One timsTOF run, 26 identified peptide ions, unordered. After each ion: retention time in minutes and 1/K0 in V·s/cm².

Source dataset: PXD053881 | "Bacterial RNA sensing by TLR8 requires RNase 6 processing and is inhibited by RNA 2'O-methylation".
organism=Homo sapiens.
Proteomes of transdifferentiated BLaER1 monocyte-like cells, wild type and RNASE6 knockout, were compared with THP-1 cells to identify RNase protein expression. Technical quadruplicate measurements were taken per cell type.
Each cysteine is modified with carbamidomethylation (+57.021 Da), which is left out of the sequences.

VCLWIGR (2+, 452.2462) RT 53.8 min; 1/K0 = 0.786
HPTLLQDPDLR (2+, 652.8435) RT 36.9 min; 1/K0 = 0.940
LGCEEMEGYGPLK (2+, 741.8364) RT 50.3 min; 1/K0 = 0.995
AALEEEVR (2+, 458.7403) RT 15.7 min; 1/K0 = 0.802
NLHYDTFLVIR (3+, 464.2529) RT 66.3 min; 1/K0 = 0.762
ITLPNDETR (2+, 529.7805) RT 26.6 min; 1/K0 = 0.876
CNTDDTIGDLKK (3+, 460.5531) RT 16.2 min; 1/K0 = 0.761
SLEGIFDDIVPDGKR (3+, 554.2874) RT 78.5 min; 1/K0 = 0.830
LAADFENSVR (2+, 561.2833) RT 34.9 min; 1/K0 = 0.850
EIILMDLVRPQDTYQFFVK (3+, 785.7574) RT 90.0 min; 1/K0 = 0.961
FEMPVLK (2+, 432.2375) RT 58.9 min; 1/K0 = 0.784
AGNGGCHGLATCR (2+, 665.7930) RT 6.1 min; 1/K0 = 0.944
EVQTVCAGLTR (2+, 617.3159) RT 25.8 min; 1/K0 = 0.910
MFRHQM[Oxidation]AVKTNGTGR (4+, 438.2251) RT 19.7 min; 1/K0 = 0.759
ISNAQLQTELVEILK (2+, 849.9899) RT 86.0 min; 1/K0 = 1.088
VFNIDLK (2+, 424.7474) RT 52.8 min; 1/K0 = 0.779
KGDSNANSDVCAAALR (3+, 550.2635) RT 15.4 min; 1/K0 = 0.836
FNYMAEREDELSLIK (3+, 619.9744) RT 65.2 min; 1/K0 = 0.832
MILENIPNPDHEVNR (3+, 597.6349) RT 53.1 min; 1/K0 = 0.847
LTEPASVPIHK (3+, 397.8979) RT 24.0 min; 1/K0 = 0.744
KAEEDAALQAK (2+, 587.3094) RT 7.0 min; 1/K0 = 0.908
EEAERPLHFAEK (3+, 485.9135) RT 15.4 min; 1/K0 = 0.781
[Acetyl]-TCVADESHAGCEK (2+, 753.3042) RT 8.9 min; 1/K0 = 1.020
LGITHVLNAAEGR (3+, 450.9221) RT 44.2 min; 1/K0 = 0.818
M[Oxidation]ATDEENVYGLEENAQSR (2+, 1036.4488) RT 42.3 min; 1/K0 = 1.154
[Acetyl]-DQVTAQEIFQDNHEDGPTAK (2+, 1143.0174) RT 55.4 min; 1/K0 = 1.284